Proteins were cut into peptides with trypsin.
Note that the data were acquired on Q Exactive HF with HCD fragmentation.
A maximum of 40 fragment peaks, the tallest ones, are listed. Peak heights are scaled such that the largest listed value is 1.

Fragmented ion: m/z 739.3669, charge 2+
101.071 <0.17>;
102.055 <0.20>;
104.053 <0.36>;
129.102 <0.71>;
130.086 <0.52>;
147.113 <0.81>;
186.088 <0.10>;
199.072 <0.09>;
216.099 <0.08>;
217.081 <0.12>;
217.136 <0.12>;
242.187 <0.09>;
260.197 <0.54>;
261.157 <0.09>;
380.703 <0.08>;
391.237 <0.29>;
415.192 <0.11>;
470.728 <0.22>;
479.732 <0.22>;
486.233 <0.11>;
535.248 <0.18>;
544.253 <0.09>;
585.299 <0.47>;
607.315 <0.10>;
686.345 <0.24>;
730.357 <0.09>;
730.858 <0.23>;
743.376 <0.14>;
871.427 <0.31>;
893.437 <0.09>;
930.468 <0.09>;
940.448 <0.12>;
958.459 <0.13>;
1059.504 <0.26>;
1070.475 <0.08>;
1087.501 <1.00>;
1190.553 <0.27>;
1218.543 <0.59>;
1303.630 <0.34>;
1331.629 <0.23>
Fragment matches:
m/z 147.113: y1 +K
m/z 260.197: y2 +L
m/z 391.237: y3 +M
m/z 607.315: y5 +SE
m/z 893.437: y8 +TGQ
m/z 415.192: b3 +REE
m/z 486.233: b4 +A
m/z 585.299: b5 +V
m/z 686.345: b6 +T
m/z 743.376: b7 +G
m/z 871.427: b8 +Q
m/z 958.459: b9 +S
m/z 479.732: b9²⁺
m/z 1087.501: b10 +E
m/z 544.253: b10²⁺
m/z 1218.543: b11 +M
m/z 1331.629: b12 +L
m/z 129.102: y1-H2O
m/z 130.086: y1-NH3
m/z 242.187: y2-H2O
m/z 1303.630: y12-H2O
m/z 940.448: b9-H2O
m/z 470.728: b9-H2O²⁺
m/z 1070.475: b10-NH3
m/z 535.248: b10-H2O²⁺
m/z 930.468: a9
m/z 1059.504: a10
m/z 1190.553: a11
m/z 730.357: parent-H2O²⁺
m/z 730.858: parent-NH3²⁺
m/z 186.088: internal GQ
m/z 199.072: internal SE-H2O
m/z 216.099: internal QS
m/z 217.081: internal SE
m/z 101.071: Imm-Q
m/z 102.055: Imm-E
m/z 104.053: Imm-M
Best match: REEAVTGQSEMLK
ID confidence: very high, 99%
Calculated mass: 1476.7242 Da | Precursor error: -3.4 ppm | Precursor neutral mass: 1476.719 Da | Stretches of unproven order: R1-E3